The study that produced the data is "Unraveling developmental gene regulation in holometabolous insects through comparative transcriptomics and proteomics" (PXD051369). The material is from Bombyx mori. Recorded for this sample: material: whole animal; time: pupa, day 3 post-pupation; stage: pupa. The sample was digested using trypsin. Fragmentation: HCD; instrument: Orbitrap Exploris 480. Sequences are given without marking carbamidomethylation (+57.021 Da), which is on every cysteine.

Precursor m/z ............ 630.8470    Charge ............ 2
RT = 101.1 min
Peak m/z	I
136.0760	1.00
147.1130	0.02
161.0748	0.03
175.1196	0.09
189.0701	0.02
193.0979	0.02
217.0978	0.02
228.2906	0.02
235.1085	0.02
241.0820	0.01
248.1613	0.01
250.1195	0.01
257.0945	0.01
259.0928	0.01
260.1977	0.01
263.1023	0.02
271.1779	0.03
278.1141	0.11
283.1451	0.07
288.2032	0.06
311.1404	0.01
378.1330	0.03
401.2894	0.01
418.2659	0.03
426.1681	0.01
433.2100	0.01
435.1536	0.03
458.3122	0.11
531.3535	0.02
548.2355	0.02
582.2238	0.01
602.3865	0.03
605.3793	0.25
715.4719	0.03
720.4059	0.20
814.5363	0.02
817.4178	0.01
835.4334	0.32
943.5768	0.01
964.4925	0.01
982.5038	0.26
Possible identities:
1) GMEEVLALGLTK [0.90]
Monoisotopic mass: 1259.6795 Da; Precursor mass error: -0.1 ppm; Bond coverage: 9 of 11; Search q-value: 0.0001; Taxon: Bombyx mori; Measured neutral mass: 1259.679 Da
Marked peaks: y1 +K (147.11) | y2 +T (248.16) | y4 +GL (418.27) | y5 +L (531.35) | y6 +A (602.39) | y7 +L (715.47) | y8 +V (814.54) | y9 +E (943.58) | b2 +GM (189.07) | a2 (161.07)
Likely co-fragmented peptide: GGYFDDFGIIR [z=2] - y1 (175.12) | b3 (278.11) | y2 (288.20) | y3 (401.29) | y4 (458.31) | y5 (605.38) | y6 (720.41) | y7 (835.43) | y8 (982.50)